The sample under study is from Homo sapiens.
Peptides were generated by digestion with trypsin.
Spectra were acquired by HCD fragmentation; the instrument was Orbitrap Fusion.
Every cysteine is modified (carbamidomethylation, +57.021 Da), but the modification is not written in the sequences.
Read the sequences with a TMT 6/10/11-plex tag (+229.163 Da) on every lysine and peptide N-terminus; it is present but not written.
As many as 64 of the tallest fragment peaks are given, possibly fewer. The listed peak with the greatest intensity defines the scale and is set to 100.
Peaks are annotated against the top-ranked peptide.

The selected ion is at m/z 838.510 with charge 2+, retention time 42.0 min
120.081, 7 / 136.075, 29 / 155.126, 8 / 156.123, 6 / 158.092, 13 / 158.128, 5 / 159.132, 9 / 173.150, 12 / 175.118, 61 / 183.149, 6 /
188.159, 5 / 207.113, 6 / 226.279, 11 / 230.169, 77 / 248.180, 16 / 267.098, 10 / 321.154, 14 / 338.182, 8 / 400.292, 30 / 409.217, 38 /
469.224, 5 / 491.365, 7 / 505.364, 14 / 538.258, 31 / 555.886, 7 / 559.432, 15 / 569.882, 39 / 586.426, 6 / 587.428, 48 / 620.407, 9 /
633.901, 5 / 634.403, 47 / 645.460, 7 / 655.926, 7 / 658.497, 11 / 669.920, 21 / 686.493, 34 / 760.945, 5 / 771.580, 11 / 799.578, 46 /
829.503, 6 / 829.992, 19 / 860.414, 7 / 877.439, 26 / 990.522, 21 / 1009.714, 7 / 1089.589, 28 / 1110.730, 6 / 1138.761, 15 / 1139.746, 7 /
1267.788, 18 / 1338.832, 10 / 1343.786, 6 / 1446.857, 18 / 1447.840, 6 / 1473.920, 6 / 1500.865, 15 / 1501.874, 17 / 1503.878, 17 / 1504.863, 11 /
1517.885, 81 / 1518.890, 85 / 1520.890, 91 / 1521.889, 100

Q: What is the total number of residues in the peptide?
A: Residue count: 10.

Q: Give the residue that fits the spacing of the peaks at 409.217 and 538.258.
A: Spacing 129.041 -> glutamate (E), residue mass 129.043.

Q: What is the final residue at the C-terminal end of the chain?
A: Arginine (R)

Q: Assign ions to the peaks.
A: y1 = 175.118, y2 = 338.182, y3 = 409.217, y4 = 538.258, y7 = 877.439, y8 = 990.522, y9 = 1089.589, b1 = 587.428, b2 = 686.493, b3 = 799.578, b5 = 1009.714, b5(2+) = 505.364, b6 = 1138.761, b6(2+) = 569.882, b7 = 1267.788, b7(2+) = 634.403, b8 = 1338.832, b8(2+) = 669.920, y1-NH3 = 158.092, y2-NH3 = 321.154, y7-NH3 = 860.414, a1 = 559.432, a2 = 658.497, a3 = 771.580, precursor-H2O(2+) = 829.503, precursor-NH3(2+) = 829.992, int PLEE = 469.224, imm(Y) = 136.075, whole tag = 230.169

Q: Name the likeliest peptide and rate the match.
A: KVLPLEEAYR
Posterior probability: 99%

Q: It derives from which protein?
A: EH domain-containing protein 4 (EHD4, Q9H223), residues 35 to 44.

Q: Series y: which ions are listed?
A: y1, y2, y3, y4, y7, y8 and y9.

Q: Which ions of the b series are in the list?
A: b1, b2, b3, b5, b6, b7 and b8.